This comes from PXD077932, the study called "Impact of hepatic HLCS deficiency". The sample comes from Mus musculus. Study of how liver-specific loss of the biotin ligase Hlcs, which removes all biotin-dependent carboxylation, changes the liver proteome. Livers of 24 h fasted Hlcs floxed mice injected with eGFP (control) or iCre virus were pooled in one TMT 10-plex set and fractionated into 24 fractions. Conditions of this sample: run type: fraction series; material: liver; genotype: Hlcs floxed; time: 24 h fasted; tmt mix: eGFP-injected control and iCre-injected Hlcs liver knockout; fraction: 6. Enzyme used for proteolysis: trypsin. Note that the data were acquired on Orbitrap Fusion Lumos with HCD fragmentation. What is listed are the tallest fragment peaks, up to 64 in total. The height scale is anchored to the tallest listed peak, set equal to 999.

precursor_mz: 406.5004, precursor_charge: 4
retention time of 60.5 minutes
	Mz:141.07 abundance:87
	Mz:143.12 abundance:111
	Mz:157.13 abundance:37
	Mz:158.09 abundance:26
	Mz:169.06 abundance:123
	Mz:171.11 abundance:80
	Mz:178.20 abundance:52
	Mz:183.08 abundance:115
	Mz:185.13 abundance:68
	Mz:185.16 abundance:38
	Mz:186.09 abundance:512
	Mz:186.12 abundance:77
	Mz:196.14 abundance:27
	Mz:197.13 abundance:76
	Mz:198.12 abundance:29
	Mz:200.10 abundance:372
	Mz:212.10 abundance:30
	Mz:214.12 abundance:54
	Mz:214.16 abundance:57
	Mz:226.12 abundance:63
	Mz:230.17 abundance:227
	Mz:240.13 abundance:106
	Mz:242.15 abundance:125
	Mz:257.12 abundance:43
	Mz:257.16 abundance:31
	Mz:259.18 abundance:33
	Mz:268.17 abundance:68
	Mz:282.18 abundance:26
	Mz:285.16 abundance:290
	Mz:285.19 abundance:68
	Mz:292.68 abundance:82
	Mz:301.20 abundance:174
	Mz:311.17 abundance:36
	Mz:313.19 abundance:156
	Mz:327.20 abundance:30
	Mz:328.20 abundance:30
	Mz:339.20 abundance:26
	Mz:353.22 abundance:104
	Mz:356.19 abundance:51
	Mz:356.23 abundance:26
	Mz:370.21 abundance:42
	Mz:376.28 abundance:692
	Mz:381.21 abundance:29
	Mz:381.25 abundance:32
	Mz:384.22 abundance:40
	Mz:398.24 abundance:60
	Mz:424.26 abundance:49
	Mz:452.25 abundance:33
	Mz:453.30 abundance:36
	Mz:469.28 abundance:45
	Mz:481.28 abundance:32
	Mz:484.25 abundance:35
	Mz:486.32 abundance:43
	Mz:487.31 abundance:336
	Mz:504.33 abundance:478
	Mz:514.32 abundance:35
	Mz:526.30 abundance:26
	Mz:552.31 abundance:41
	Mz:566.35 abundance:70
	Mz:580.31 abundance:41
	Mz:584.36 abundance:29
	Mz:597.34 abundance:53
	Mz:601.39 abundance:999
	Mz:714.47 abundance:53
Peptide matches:
1. ANVIAAGLAQIPQK(tmt) - near certain, 99%
Formula: C70[13C]4H128N19[15N]O20
Monoisotopic mass: 1621.9718 Da
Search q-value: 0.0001
Source protein: UDP-glucuronosyltransferase (Ugt2b34, Q8K154)
Protein's organism: Mus musculus
Stretches of unproven order: A1-N2, A6-G7, L8-Q10
Annotated peaks: 143.12 is int(GL-CO), 157.13 is int(IA-CO), 158.09 is a2, 169.06 is b2-NH3, 171.11 is int(GL), 185.13 is int(IA), 186.09 is b2, 186.12 is int(NV-CO), 198.12 is int(PQ-CO), 200.10 is int(AQ), 214.12 is int(NV), 214.16 is int(QI-CO), 226.12 is int(PQ), 230.17 is cleaved tag, 242.15 is int(QI), 257.16 is a3, 285.16 is b3, 292.68 is y3-NH3^2, 301.20 is y3^2, 313.19 is int(LAQ), 327.20 is int(NVI), 339.20 is int(QIP), 370.21 is int(GLAQ), 376.28 is y1, 381.21 is b4-NH3, 398.24 is b4, 452.25 is b5-NH3, 469.28 is b5, 486.32 is y2-H2O, 487.31 is y2-NH3, 504.33 is y2, 580.31 is b7-NH3, 584.36 is y3-NH3, 597.34 is b7, 601.39 is y3, 714.47 is y4